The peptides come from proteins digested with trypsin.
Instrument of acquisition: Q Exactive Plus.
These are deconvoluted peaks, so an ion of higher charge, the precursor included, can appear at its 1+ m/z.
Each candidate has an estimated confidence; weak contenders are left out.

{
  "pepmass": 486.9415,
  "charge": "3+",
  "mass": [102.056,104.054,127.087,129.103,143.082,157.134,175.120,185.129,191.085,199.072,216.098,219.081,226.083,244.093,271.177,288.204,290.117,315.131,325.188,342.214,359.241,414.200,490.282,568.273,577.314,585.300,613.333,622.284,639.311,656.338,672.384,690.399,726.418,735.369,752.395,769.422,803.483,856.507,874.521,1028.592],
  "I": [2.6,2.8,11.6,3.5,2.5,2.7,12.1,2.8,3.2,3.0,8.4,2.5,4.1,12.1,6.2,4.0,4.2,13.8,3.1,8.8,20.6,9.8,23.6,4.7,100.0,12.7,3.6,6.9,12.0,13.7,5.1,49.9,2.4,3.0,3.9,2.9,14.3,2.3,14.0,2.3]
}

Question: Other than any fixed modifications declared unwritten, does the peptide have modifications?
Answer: Yes. Modification entry: carbamylation on K5.

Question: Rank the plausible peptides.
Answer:
- NEAVK[Carbamyl]ALLSMAIR	90%

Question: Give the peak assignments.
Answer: immonium E 102.056; immonium M 104.054; internal-AL-CO 157.134; y1+ 175.120; internal-AL 185.129; internal-SM-CO 191.085; a2+ 216.098; internal-SM 219.081; b2-H2O+ 226.083; b2+ 244.093; y2-NH3+ 271.177; y2+ 288.204; internal-SMA 290.117; b3+ 315.131; y3-NH3+ 342.214; y3+ 359.241; b4+ 414.200; y4+ 490.282; b5-NH3+ 568.273; y5+ 577.314; b5+ 585.300; b6-NH3+ 639.311; b6+ 656.338; y6-H2O+ 672.384; y6+ 690.399; b7-NH3+ 752.395; b7+ 769.422; y7+ 803.483; y8-H2O+ 856.507; y8+ 874.521; y9-NH3+ 1028.592

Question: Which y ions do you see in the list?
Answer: y1, y2, y3, y4, y5, y6, y7 and y8.